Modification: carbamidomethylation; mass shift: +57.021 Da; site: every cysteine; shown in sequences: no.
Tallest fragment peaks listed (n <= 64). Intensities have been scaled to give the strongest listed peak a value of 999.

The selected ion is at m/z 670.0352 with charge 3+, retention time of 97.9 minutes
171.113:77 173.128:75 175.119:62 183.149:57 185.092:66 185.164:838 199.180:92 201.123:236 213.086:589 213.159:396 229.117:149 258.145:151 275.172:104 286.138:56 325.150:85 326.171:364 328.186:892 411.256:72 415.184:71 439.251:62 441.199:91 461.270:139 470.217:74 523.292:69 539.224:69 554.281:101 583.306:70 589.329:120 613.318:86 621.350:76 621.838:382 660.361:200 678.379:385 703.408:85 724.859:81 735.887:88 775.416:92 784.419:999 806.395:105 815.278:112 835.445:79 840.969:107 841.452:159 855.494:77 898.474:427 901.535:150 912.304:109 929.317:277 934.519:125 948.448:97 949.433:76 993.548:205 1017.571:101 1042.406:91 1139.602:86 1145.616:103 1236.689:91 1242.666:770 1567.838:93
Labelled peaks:
mz,ion
185.092,int PD-CO
185.164,a2
201.123,int LD-CO
213.086,int PD
213.159,b2
229.117,int LD
258.145,y2-NH3
275.172,y2
326.171,int DLP
328.186,b3
439.251,int LDLP
441.199,int DLPD
461.270,y4
583.306,int PEDKL
589.329,y5
613.318,y11-NH3++
621.838,y11++
660.361,y6
678.379,y12++
735.887,y13++
775.416,y14-H2O++
784.419,y14++
840.969,y15++
898.474,y16++
901.535,y8
1145.616,y10
1242.666,y11
1567.838,y14
Rank 1: VLDLPDLPEDKLAQSVQK
P(correct): 99%
Mods: none | Monoisotopic mass: 2007.0888 Da | Error: -2.5 ppm | Source protein: Hypoxia up-regulated protein 1 (HYOU1, Q9Y4L1) | Protein's organism: Homo sapiens | Measured neutral mass: 2007.084 Da | Peptide ends: one end was not made by the enzyme

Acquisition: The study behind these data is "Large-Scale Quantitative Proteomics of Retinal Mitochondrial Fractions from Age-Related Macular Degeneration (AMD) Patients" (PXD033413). The sample was prepared from Homo sapiens. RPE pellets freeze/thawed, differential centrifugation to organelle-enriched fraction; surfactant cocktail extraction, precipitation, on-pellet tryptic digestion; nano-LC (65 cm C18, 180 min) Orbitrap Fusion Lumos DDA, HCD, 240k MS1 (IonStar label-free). Recorded for this sample: material: retinal pigment epithelium, organelle-enriched fraction; clinical group: early AMD (Minnesota Grading System stage 2). Digestion protease: trypsin. Instrument of acquisition: Orbitrap Fusion Lumos.